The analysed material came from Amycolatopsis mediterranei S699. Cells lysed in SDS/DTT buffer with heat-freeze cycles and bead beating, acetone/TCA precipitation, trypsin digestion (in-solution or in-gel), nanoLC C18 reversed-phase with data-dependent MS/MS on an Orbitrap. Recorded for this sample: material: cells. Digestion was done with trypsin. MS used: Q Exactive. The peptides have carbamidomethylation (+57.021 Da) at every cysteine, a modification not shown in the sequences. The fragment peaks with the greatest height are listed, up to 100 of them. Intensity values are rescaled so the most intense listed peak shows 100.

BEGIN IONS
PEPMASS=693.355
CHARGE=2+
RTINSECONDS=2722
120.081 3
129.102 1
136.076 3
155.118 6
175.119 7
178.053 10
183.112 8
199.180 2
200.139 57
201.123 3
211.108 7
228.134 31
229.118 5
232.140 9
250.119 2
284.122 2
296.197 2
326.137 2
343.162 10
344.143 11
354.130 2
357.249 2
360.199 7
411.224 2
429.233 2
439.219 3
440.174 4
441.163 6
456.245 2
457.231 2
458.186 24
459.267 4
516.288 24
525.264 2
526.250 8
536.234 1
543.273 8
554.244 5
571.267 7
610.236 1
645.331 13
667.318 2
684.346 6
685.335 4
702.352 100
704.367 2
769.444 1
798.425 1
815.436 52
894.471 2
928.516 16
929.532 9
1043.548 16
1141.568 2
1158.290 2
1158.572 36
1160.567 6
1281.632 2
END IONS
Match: NLDDLLGEGVQGR (prob. 0.99)
Modifications: none | Monoisotopic mass: 1384.6947 Da | From protein: Phosphoglycerate kinase (pgk, A0A9R0NVD3) | Taxon: Amycolatopsis mediterranei | Neutral mass: 1384.695 Da | Order not shown by the fragments: N1-L2
Labelled peaks:
175.119 y1
200.139 a2
201.123 int LD-CO
211.108 b2-NH3
228.134 b2
229.118 int LD
232.140 y2
326.137 b3-NH3
343.162 b3
344.143 int LDD
360.199 y3
440.174 b4-H2O
441.163 b4-NH3
456.245 y9-NH3^2
457.231 int LDDL
458.186 b4
459.267 y4
516.288 y5
543.273 a5
554.244 b5-NH3
571.267 b5
645.331 y6
702.352 y7
815.436 y8
928.516 y9
1043.548 y10
1158.572 y11